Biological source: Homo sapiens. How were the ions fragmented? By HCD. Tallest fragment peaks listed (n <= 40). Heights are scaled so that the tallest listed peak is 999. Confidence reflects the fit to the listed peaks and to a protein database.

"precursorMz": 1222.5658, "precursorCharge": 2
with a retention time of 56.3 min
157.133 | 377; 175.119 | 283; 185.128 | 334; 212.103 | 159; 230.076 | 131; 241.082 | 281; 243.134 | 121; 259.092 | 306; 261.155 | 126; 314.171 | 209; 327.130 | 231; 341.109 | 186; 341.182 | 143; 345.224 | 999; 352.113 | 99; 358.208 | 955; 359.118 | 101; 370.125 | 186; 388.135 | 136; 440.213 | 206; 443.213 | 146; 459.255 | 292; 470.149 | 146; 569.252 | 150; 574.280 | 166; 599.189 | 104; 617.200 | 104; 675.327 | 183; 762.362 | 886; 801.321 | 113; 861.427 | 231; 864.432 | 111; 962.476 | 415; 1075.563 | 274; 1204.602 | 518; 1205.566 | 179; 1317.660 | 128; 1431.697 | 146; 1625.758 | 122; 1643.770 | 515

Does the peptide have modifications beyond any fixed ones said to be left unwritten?
No, none.

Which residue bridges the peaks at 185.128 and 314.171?
The observed gap, 129.043, agrees with the residue mass of glutamate (E), 129.043.

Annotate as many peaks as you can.
261.155: y2+ +NK
358.208: y3+ +P
459.255: y4+ +T
574.280: y5+ +D
675.327: y6+ +T
762.362: y7+ +S
861.427: y8+ +V
962.476: y9+ +T
1075.563: y10+ +L
1204.602: y11+ +E
185.128: b2+ +AI
314.171: b3+ +E
443.213: b4+ +E
801.321: b8+
341.182: y3-NH3+
157.133: a2+
212.103: int PN
230.076: int DN
241.082: int EE-H2O
243.134: int IE
259.092: int EE
327.130: int PDN
359.118: int EGGD
370.125: int EEE-H2O
388.135: int EEE
440.213: int PDNI
569.252: int PDNIE

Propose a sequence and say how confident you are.
- AIEEEGGDPDNIELTVSTDTPNK | 99%

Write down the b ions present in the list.
b2, b3, b4 and b8.

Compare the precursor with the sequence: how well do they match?
Error -2.8 ppm vs. calculated m/z 1222.5692.

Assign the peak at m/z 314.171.
At m/z 314.171: b3+, corresponding to the first 3 residues (AIE), charge 1+.